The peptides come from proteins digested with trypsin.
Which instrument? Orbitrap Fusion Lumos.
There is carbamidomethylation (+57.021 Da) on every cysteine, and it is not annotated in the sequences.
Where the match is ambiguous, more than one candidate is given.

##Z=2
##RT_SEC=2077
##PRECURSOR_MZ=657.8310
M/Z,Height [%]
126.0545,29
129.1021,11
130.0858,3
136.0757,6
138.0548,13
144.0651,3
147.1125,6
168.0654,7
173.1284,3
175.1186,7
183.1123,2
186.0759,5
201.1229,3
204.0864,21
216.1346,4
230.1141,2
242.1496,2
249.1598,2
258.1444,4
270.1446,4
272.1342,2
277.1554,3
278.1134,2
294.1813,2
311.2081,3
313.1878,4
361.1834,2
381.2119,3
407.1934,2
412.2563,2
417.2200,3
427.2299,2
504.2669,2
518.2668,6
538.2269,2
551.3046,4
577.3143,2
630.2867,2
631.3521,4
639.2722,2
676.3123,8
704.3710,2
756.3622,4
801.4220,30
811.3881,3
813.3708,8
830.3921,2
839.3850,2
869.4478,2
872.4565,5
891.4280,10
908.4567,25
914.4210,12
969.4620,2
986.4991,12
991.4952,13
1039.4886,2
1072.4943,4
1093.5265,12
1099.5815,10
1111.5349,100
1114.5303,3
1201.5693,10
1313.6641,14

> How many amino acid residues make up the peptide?
12 amino acid residues.

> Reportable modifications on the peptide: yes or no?
No, none.

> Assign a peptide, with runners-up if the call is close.
ISSLTHGDVEEK
Chance of being right: 0.99
Alternatives: none close

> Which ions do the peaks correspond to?
129.10 is y1-H2O | 130.09 is y1-NH3 | 147.11 is y1 | 173.13 is a2 | 183.11 is b2-H2O | 201.12 is b2 | 258.14 is y2-H2O | 270.14 is b3-H2O | 407.19 is y7(2+) | 504.27 is y4 | 676.31 is y6 | 811.39 is b8 | 813.37 is y7 | 914.42 is y8 | 1039.49 is b10 | 1114.53 is y10 | 1201.57 is y11

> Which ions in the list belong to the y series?
y1, y4, y6, y7, y8, y10 and y11.

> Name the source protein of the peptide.
Carboxylesterase type B domain-containing protein (g.35585, A0A1B6FMK4, Cuerna arida), residues 8 to 19 (other genes whose proteins hold it: 1).

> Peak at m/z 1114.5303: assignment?
The identity of the m/z 1114.5303 peak is y10: the last 10 residues (SLTHGDVEEK), charge 1+.

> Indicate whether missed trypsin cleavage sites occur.
None.